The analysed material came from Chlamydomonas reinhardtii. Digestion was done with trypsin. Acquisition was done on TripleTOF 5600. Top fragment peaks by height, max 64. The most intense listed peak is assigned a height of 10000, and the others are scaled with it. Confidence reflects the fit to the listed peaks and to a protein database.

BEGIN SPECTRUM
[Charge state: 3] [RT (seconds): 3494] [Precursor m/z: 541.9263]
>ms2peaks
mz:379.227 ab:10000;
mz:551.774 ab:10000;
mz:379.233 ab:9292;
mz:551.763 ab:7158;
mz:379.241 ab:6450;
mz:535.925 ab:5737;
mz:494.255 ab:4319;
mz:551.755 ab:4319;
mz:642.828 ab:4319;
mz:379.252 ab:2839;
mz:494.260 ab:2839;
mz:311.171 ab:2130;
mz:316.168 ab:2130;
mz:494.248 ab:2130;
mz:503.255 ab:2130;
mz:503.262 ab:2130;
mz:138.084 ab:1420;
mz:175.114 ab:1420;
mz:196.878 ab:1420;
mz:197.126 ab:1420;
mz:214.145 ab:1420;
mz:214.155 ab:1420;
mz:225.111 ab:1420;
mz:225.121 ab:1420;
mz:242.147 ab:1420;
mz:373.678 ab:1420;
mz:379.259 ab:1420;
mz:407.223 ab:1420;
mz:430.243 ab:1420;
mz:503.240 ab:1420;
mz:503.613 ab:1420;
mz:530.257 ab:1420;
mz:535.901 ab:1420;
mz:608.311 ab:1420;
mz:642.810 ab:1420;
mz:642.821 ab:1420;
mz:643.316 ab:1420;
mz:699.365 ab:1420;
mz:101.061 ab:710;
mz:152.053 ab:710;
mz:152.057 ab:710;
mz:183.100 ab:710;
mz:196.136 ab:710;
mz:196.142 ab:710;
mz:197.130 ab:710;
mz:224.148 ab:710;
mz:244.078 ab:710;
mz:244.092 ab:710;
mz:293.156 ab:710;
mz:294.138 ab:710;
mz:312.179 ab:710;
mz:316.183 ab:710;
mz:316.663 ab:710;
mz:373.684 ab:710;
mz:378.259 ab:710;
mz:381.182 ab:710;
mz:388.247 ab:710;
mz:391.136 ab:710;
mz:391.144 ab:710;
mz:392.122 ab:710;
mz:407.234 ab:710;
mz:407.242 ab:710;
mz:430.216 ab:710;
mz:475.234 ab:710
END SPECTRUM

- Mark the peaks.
  y3 388.247
y5^2 316.168
y6^2 373.678
y7^2 430.216
y8^2 494.255
y9^2 551.763
y10^2 608.311
b2 242.147
y11-H3PO4^2 642.821
y12-H3PO4^2 699.365
b2-NH3 225.121
b3-H3PO4 311.171
b3-H2O 391.136
b3-NH3 392.122
a2 214.155
precursor-H2O^3 535.925

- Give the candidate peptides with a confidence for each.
  QLS(ph)IDQLDNEGRR
Estimated probability: 0.99

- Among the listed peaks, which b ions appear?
  b2.

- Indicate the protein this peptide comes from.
  Serine/threonine-protein phosphatase (CHLRE_01g050850v5, A0A2K3E839), residues 483 to 495.

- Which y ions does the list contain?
  y3, y5, y6, y7, y8, y9 and y10.